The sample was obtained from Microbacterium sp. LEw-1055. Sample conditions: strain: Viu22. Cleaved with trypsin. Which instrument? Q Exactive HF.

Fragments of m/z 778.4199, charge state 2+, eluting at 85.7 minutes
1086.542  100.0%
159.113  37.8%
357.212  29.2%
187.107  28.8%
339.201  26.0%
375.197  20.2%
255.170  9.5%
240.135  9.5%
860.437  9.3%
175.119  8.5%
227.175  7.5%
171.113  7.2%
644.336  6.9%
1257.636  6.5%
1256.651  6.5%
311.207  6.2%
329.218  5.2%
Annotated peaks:
y1: 175.12
y3: 375.20
y8: 860.44
y10: 1086.54
y12: 1256.65
b2: 187.11
b4: 357.21
b4-H2O: 339.20
a2: 159.11
a4: 329.22
int IG: 171.11
Putative IDs:
- SVIGLPEGTVLDAER 99%
Calculated mass: 1554.8253 Da
Matched intensity: 86%
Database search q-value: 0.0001
Residues whose order the peaks leave open: S1-V2, P6-E7, G8-D12, A13-E14